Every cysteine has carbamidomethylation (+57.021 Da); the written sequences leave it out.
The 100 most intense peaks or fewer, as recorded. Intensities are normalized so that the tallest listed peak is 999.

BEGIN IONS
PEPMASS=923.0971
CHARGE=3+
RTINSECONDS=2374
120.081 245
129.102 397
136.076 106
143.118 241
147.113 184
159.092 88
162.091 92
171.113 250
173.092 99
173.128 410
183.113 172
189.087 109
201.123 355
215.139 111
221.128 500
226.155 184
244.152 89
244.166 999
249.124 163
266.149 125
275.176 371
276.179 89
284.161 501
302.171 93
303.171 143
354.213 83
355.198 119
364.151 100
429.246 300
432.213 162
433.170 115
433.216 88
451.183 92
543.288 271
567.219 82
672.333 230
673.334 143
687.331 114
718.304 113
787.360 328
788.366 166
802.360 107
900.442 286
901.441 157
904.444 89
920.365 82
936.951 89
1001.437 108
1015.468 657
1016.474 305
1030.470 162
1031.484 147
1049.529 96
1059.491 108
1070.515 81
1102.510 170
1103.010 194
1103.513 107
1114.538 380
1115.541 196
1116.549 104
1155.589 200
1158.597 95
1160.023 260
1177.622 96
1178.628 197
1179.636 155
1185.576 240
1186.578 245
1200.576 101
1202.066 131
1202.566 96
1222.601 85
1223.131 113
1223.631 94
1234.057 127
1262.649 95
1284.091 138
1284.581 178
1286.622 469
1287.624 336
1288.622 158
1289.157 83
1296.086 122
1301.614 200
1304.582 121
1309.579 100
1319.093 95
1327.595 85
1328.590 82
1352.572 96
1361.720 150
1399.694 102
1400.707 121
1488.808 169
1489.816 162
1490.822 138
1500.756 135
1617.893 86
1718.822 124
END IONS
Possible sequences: {"ISTFDSGSTH(ox)AM(ox)TLTAVDLDENGQPK": "70%"}
What each peak is:
Imm-F 120.081
y1-H2O 129.102
internal AV-CO 143.118
y1 147.113
internal AV 171.113
internal TA 173.092
a2 173.128
b2-H2O 183.113
internal ST 189.087
b2 201.123
internal TL 215.139
internal TF-CO 221.128
y2-H2O 226.155
y2 244.166
internal TF 249.124
b3-H2O 284.161
b3 302.171
y3-H2O 354.213
y3-NH3 355.198
internal TFD 364.151
y4 429.246
internal STFD 451.183
y5 543.288
y6 672.333
y6 M+1 673.334
y7 787.360
y7 M+1 788.366
y8 900.442
y8 M+1 901.441
y9 1015.468
y9 M+1 1016.474
y21-CH4SO²⁺ 1070.515
y21²⁺ 1102.510
y21²⁺ M+1 1103.010
y21²⁺ M+2 1103.513
y10 1114.538
y10 M+1 1115.541
y10 M+2 1116.549
y22²⁺ 1160.023
y11 1185.576
y11 M+1 1186.578
y24²⁺ 1284.091
y12 1286.622
y12 M+1 1287.624
y12 M+2 1288.622
b13-CH4SO 1304.582
y25-NH3²⁺ 1319.093
y25²⁺ 1327.595
y13 1399.694
y13 M+1 1400.707
y14 1500.756
y16 1718.822

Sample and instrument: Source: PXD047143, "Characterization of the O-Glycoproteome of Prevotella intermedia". Species sampled: Prevotella intermedia ATCC 25611 = DSM 20706. Recorded for this sample: strain: ATCC 25611. Protease used: trypsin. Data acquired on Orbitrap Fusion Lumos.